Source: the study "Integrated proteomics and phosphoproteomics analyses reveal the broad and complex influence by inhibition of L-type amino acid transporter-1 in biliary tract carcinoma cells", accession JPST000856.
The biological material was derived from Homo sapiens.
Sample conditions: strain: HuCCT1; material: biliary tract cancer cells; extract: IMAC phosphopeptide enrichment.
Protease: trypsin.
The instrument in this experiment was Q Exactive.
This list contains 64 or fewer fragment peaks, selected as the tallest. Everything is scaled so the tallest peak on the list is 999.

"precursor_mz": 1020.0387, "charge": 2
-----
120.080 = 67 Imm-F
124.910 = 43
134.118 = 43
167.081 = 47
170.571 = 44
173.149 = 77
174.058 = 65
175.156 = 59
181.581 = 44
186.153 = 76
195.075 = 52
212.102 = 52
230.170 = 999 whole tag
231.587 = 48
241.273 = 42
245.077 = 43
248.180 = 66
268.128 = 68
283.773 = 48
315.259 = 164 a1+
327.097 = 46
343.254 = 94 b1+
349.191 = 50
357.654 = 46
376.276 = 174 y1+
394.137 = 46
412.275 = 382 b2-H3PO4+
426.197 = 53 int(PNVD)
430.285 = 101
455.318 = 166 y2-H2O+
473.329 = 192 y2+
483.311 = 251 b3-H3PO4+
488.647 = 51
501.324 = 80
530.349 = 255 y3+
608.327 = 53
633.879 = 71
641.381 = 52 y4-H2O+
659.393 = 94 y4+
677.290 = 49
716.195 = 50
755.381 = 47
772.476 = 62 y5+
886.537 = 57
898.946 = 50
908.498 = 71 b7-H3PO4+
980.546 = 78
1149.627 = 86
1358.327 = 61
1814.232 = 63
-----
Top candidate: (+229.16)-IS(+79.97)APNVDFNLEGPK(+229.16) (99%)
Bonds covered: 6 of 13; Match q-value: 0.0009; Source protein: Neuroblast differentiation-associated protein AHNAK (AHNAK, Q09666); Species: Homo sapiens; Residues the ladder does not order: S2-N9